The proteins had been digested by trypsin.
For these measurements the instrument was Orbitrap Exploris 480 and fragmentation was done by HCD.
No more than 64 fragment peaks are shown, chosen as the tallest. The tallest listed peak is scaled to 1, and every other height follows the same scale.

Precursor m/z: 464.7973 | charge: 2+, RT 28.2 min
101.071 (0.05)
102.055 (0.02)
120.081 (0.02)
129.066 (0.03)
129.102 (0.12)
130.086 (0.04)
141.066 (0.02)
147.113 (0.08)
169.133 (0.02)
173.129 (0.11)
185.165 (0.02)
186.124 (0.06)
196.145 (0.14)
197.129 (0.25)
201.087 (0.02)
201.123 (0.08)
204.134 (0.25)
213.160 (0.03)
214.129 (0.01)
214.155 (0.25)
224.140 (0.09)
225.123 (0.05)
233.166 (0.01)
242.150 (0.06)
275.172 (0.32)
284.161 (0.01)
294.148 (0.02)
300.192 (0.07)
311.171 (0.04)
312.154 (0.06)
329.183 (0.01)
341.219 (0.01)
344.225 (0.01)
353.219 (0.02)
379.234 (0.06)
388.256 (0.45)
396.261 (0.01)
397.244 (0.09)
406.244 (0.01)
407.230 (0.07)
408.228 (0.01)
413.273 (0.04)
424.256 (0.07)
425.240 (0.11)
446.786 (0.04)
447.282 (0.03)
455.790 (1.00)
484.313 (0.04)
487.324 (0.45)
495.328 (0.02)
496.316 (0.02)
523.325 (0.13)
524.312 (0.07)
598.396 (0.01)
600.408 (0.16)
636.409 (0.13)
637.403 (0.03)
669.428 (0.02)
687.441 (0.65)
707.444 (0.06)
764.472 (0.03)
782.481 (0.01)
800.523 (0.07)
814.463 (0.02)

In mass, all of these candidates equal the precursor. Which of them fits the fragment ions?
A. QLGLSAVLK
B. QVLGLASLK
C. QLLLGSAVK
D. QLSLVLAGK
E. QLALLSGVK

Candidate D.

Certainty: very strong, 99%
Ion assignments: a1 101.071, internal-AG 129.066, y1-H2O 129.102, y1-NH3 130.086, y1 147.113, internal-LS-CO 173.129, internal-LV-CO 185.165, y2-H2O 186.124, internal-LS 201.123, y2 204.134, internal-LV 213.160, a2 214.155, b2-H2O 224.140, b2-NH3 225.123, b2 242.150, y3 275.172, internal-SLV 300.192, b3-H2O 311.171, b3-NH3 312.154, b3 329.183, internal-VLAG 341.219, y7++ 344.225, y4 388.256, internal-LSLV 413.273, b4-H2O 424.256, b4-NH3 425.240, parent-H2O++ 455.790, y5 487.324, b5-H2O 523.325, b5-NH3 524.312, y6 600.408, b6-H2O 636.409, y7-H2O 669.428, y7 687.441, b7-H2O 707.444, b8-H2O 764.472, b8 782.481, y8 800.523